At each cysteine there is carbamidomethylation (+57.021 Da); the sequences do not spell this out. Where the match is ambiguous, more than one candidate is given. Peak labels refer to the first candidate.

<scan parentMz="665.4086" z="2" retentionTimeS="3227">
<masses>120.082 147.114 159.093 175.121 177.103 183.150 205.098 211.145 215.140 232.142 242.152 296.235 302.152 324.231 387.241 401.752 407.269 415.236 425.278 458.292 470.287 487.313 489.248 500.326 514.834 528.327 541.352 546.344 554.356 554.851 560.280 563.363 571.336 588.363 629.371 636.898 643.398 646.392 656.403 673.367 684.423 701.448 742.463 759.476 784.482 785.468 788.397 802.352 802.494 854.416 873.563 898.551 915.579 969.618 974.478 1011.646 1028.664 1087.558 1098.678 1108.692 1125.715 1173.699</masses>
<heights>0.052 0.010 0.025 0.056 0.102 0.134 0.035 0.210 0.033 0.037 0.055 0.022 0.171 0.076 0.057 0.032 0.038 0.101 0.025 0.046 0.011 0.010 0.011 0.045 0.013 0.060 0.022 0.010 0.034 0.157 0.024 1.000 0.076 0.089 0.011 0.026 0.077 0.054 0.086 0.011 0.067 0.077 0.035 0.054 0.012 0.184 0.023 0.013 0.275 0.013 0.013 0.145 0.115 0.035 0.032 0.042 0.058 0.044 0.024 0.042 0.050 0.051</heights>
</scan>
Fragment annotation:
mz,ion
563.363,y10^2+
802.494,y7
211.145,internal-PL
785.468,y7-NH3
302.152,b3
554.851,y10-NH3^2+
898.551,y8-NH3
183.150,internal-PL-CO
915.579,y8
177.103,a2
415.236,b4
588.363,y5
656.403,prec-H2O^2+
701.448,y6
324.231,internal-PLI
571.336,y5-NH3
684.423,y6-NH3
528.327,b5
1028.664,y9
387.241,a4
175.121,y1
120.082,immonium F
1125.715,y10
458.292,y8^2+
500.326,a5
1011.646,y9-NH3
1108.692,y10-NH3
232.142,y2
742.463,b7
205.098,b2
554.356,y10-H2O^2+
215.140,internal-IT
401.752,y7^2+
636.898,y11^2+
425.278,internal-PLIT
1098.678,b10
514.834,y9^2+
784.482,y7-H2O
470.287,y4-NH3
629.371,b6
487.313,y4
Best hit: GFPLITITVRGR [high]
Modifications: none; Calculated mass: 1328.7929 Da; Precursor mass error: +7.4 ppm; Explained intensity: 86%; Bonds covered: 10 of 11; Protein match: Endoplasmic reticulum aminopeptidase 1 (ERAP1, Q9NZ08); Measured neutral mass: 1328.803 Da; Residues whose order the peaks leave open: V9-R10

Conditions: Sample: Homo sapiens. Digestion protease: trypsin. Fragmented using HCD.